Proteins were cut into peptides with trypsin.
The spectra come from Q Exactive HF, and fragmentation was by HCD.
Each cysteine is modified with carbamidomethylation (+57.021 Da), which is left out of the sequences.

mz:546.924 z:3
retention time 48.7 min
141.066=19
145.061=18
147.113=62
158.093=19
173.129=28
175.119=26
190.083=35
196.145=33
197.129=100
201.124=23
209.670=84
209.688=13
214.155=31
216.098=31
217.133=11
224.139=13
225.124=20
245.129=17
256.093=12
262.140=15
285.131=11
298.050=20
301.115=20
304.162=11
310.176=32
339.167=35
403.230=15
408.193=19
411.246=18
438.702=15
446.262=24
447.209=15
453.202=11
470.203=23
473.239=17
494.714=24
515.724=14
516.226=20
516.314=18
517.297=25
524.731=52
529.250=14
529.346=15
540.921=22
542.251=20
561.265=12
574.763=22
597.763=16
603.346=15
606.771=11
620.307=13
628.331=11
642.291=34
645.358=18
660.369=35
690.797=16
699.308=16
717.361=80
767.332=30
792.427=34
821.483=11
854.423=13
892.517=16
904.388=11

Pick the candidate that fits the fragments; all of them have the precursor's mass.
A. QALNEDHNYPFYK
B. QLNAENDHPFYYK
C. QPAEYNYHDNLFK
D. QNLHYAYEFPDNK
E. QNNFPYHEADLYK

Option B. Looking at matched b and y ions, we get 5 for A, 10 for B, 1 for C, 4 for D and 3 for E.

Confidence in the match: almost certain, 99%
Annotated peaks: 147.11 -> y1, 310.18 -> y2, 473.24 -> y3, 620.31 -> y4, 717.36 -> y5, 854.42 -> y6, 542.25 -> y8++, 606.77 -> y9++, 642.29 -> y10++, 699.31 -> y11++, 597.76 -> y9-H2O++, 690.80 -> y11-NH3++, 224.14 -> b2-H2O, 225.12 -> b2-NH3, 339.17 -> b3-NH3, 767.33 -> b7-H2O, 904.39 -> b8-H2O, 574.76 -> b10-H2O++, 214.16 -> a2, 540.92 -> precursor-H2O+++, 408.19 -> internal PFY